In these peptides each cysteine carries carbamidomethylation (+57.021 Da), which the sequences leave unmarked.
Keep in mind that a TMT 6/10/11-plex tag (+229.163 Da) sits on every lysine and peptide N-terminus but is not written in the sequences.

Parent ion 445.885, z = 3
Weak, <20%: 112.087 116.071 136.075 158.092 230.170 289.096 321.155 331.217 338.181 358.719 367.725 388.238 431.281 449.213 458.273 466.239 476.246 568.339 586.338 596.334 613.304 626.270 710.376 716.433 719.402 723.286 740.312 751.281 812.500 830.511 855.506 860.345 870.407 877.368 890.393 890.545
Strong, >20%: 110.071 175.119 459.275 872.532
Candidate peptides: {"TGAHNCQYR": 0.99}
Modifications: only the fixed ones
Calculated mass: 1334.6353 Da
Intensity explained: 77%
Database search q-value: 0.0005
Source protein: Uncharacterized protein (NEMVEDRAFT_v1g212, A7SBZ1)
Location: 715-723
Measured neutral mass: 1334.633 Da
Residues whose order the peaks leave open: none
Ion assignments:
H immonium	110.071
R-NH3 immonium	112.087
Y immonium	136.075
y1-NH3	158.092
y1	175.119
cleaved tag	230.170
internal CQ	289.096
y2-NH3	321.155
b1	331.217
y2	338.181
b2	388.238
a3	431.281
y3-NH3	449.213
b3	459.275
y3	466.239
a4	568.339
b4	596.334
y4	626.270
b5	710.376
y5-NH3	723.286
y5	740.312
y6-NH3	860.345
b6	870.407
y6	877.368

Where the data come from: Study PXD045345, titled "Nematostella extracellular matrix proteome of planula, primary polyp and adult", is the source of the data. Taxonomy: Nematostella vectensis. Experimental condition: material: decellularized mesoglea (extracellular matrix). Digested with trypsin. Data acquired on Q Exactive.